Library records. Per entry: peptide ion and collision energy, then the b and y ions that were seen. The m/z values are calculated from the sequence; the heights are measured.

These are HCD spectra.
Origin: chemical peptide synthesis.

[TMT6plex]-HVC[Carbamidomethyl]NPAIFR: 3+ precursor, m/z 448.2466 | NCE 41
175.119 270 y_1
184.118 100 b_1²⁺
233.652 10 b_2²⁺
302.184 20 y_5²⁺
313.668 20 b_3²⁺
322.187 120 y_2
367.229 1000 b_1
370.689 20 b_4²⁺
435.271 150 y_3
466.298 240 b_2
506.309 190 y_4
603.361 280 y_5
626.328 30 b_3
717.404 30 y_6
740.371 50 b_4

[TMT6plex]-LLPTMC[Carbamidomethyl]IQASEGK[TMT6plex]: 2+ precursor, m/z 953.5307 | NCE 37
343.254 1000 b_1
376.276 230 y_1
433.297 300 y_2
456.338 700 b_2
553.391 20 b_3
562.340 90 y_3
649.372 230 y_4
654.439 80 b_4
720.409 240 y_5
725.865 20 y_11²⁺
782.407 10 y_12²⁺
785.479 60 b_5
848.468 190 y_6
945.510 120 b_6
961.552 90 y_7
1058.594 50 b_7
1121.582 120 y_8
1186.653 60 b_8
1252.623 60 y_9
1257.690 40 b_9
1344.722 20 b_10
1353.670 40 y_10
1450.723 320 y_11
1473.764 20 b_11
1563.807 60 y_12

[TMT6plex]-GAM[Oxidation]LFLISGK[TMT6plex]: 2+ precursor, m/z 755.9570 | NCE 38
287.192 240 b_1
358.229 450 b_2
376.276 340 y_1
433.297 480 y_2
505.264 230 b_3
520.329 1000 y_3
618.348 170 b_4
633.413 600 y_4
746.497 510 y_5
765.417 280 b_5
878.501 220 b_6
893.566 420 y_6
991.585 90 b_7
1006.650 200 y_7

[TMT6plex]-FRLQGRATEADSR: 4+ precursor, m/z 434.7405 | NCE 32
175.119 50 y_1
262.151 730 y_2
267.173 40 b_2²⁺
329.873 40 b_6³⁺
377.178 70 y_3
377.239 20 b_1
387.745 10 b_4²⁺
416.256 10 b_5²⁺
448.215 90 y_4
453.928 30 b_10³⁺
481.736 50 y_9²⁺
492.270 1000 b_11³⁺
545.765 50 y_10²⁺
577.258 50 y_5
602.307 30 y_11²⁺
678.305 20 y_6
749.342 10 y_7

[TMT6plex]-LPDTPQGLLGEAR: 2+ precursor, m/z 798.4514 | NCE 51
175.119 1000 y_1
246.156 900 y_2
343.254 970 b_1
375.199 50 y_3
422.238 20 y_8²⁺
432.220 130 y_4
440.307 30 b_2
545.304 110 y_5
555.334 700 b_3
656.382 380 b_4
658.388 70 y_6
715.410 140 y_7
843.468 40 y_8
881.493 40 b_6
938.514 70 b_7
940.521 150 y_9
1041.569 80 y_10
1253.648 20 y_12

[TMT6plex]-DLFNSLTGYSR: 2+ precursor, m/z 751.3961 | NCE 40
175.119 900 y_1
262.151 170 y_2
345.197 30 b_1
425.214 60 y_3
458.281 1000 b_2
482.236 180 y_4
583.283 130 y_5
605.350 260 b_3
696.367 90 y_6
719.393 440 b_4
783.400 130 y_7
806.425 450 b_5
897.442 110 y_8
919.509 90 b_6
1020.556 70 b_7
1044.511 450 y_9
1077.578 80 b_8

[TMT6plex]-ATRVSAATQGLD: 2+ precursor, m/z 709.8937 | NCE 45
134.045 353 y_1
247.129 490 y_2
301.207 686 b_1
402.255 471 b_2
408.250 510 b_6²⁺
443.769 588 b_7²⁺
494.293 765 b_8²⁺
558.322 1000 b_9²⁺
586.833 608 b_10²⁺
657.424 137 b_4
815.494 412 b_6
886.531 373 b_7
987.578 392 b_8
1115.637 255 b_9
1172.658 157 b_10

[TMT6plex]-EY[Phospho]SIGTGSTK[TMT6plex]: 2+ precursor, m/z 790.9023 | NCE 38
359.213 1000 b_1
376.276 750 y_1
477.323 370 y_2
564.355 210 y_3
602.242 380 b_2
621.377 490 y_4
689.274 480 b_3
722.425 310 y_5
779.446 900 y_6
802.359 360 b_4
859.380 190 b_5
892.530 250 y_7
960.428 70 b_6
979.562 200 y_8
1017.449 60 b_7
1104.481 40 b_8
1205.529 140 b_9
1222.592 110 y_9

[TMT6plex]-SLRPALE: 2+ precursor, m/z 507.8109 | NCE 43
148.060 621 y_1
261.145 759 y_2
317.202 759 b_1
332.182 69 y_3
342.224 138 b_4²⁺
377.742 483 b_5²⁺
429.234 621 y_4
430.286 1000 b_2
434.284 138 b_6²⁺
585.336 103 y_5
586.387 103 b_3
683.440 138 b_4
698.420 172 y_6
754.477 34 b_5

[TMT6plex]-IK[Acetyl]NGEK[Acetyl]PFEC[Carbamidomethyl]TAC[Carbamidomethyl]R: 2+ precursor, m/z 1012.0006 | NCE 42
175.119 800 y_1
335.150 220 y_2
343.254 1000 b_1
406.187 250 y_3
507.234 190 y_4
513.360 630 b_2
627.403 390 b_3
667.265 430 y_5
684.424 220 b_4
796.308 110 y_6
813.467 630 b_5
943.376 30 y_7
983.572 430 b_6
1040.429 420 y_8
1210.534 180 y_9
1227.693 30 b_8
1396.598 120 y_11
1510.641 50 y_12
1680.747 70 y_13

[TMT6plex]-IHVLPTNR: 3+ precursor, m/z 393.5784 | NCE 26
175.119 70 y_1
240.660 250 b_2²⁺
244.135 190 y_4²⁺
289.162 10 y_2
290.194 270 b_3²⁺
300.677 20 y_5²⁺
343.254 80 b_1
346.736 50 b_4²⁺
390.210 70 y_3
480.313 790 b_2
487.262 1000 y_4
579.382 300 b_3
600.346 180 y_5
692.466 40 b_4
699.415 20 y_6

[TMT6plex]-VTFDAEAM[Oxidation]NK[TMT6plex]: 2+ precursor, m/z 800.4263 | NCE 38
329.239 930 b_1
376.276 390 y_1
430.286 450 b_2
490.319 400 y_2
577.355 150 b_3
637.354 30 y_3
692.382 1000 b_4
708.391 40 y_4
763.419 250 b_5
837.434 20 y_5
892.461 350 b_6
908.471 50 y_6
963.498 220 b_7
1023.498 20 y_7
1271.614 10 y_9

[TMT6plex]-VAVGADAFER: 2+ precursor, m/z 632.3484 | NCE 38
175.119 1000 y_1
304.162 70 y_2
329.239 700 b_1
400.276 560 b_2
451.230 40 y_3
499.344 270 b_3
522.267 990 y_4
556.366 140 b_4
627.403 80 b_5
637.294 30 y_5
708.331 20 y_6
742.430 490 b_6
765.353 120 y_7
813.467 220 b_7
864.421 90 y_8
935.458 250 y_9
960.535 60 b_8
1089.578 70 b_9

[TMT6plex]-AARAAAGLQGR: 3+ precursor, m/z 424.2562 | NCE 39
175.119 1000 y_1
232.140 150 y_2
264.676 370 b_3²⁺
301.207 160 b_1
360.199 210 y_3
372.244 220 b_2
399.743 490 b_7²⁺
450.262 60 y_9²⁺
456.285 450 b_8²⁺
473.283 150 y_4
485.781 120 y_10²⁺
520.314 160 b_9²⁺
530.305 590 y_5
548.825 180 b_10²⁺
601.342 530 y_6
672.379 300 y_7
743.416 280 y_8
798.478 90 b_7